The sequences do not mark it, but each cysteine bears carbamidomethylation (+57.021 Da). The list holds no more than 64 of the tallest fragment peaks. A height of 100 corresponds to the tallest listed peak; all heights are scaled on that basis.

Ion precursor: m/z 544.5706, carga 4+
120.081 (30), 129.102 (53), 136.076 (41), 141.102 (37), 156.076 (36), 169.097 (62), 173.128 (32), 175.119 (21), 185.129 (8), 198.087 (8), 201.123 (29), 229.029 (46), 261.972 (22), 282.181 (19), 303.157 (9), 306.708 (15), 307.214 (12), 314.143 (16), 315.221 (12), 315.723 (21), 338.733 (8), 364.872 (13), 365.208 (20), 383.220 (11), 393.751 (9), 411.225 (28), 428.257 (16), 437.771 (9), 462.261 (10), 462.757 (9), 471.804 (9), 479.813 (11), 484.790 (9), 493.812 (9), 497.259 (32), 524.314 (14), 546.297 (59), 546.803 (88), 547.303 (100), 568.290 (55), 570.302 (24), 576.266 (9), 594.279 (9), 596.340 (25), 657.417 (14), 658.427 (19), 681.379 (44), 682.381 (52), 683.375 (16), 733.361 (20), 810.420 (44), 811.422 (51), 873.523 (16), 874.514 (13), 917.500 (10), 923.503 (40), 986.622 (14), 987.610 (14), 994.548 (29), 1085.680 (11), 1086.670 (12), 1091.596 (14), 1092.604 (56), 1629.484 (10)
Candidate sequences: {"KKISSIQSIVPALEIANAHR": 0.99}
Modified residues: none
Elemental formula: C96H167N29O28
Monoisotopic mass: 2174.2535 Da
Precursor mass error: -0.1 ppm
Explained intensity: 30%
Bonds covered: 10 of 19
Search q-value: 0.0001
Protein match: 60 kDa heat shock protein, mitochondrial (HSPD1, P10809)
Protein's organism: Homo sapiens
Order taken from the database: I3-V10, A18-H19
Labelled peaks: {"b2++": 129.102, "y1+": 175.119, "int. PAL": 282.181, "y3+": 383.220, "int. PALE": 411.225, "b8-NH3++": 428.257, "y8++": 462.261, "b9-NH3++": 484.790, "y4+": 497.259, "y10++": 546.297, "y5+": 568.290, "y6+": 681.379, "y7+": 810.420, "y8+": 923.503, "y9+": 994.548, "y10+": 1091.596}

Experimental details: Organism: Homo sapiens. The sample: material: frontal cortex; clinical group: Alzheimer's disease. Proteolytic enzyme: Lys-N. MS/MS on Orbitrap Eclipse, fragmentation by HCD.